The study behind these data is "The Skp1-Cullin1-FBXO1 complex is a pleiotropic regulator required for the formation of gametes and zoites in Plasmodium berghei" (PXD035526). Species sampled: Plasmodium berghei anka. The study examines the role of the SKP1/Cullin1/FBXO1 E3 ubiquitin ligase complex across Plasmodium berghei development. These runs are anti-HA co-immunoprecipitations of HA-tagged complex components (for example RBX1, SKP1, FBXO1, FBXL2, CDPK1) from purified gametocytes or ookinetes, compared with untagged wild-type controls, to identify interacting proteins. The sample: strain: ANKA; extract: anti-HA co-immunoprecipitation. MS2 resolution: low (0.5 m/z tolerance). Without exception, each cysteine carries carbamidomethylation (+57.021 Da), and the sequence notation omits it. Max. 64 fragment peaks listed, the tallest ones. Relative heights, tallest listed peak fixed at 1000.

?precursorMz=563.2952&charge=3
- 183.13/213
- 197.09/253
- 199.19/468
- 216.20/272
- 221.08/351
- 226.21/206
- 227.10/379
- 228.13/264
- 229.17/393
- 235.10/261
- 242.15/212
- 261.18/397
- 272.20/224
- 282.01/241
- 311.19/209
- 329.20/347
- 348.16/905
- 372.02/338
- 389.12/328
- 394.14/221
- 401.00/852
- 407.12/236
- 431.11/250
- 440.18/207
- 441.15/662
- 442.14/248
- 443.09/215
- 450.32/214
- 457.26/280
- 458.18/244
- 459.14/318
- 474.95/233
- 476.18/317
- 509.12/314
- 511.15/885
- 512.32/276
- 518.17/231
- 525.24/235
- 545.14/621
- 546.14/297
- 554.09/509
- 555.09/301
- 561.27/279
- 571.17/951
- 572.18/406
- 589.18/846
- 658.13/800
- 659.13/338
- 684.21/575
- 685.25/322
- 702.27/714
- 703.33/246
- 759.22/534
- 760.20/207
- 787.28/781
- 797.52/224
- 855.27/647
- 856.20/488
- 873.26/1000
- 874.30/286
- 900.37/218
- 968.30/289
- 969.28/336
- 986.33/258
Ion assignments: y2 261.18, y3 348.16, y4 511.15, y5 658.13, y6 759.22, y7 873.26, y8 986.33, b2 242.15, b3 389.12, b4 476.18, b6 702.27, b5-18 571.17, b5 or b10^2 589.18, y4+i 512.32, b5-18+i 572.18, y5+i 659.13, b6+i 703.33, y6+i 760.20, y7+i 874.30
Plausible peptides: {"QLM(ox)SLIINTFYSNK": "very high, 99%"}
Chemical formula: C76H122N18O23S
Precursor mass error: -0.8 ppm
Intensity explained: 39%
Bond coverage: 10 of 13
Residues whose order the peaks leave open: Q1-L2, N13-K14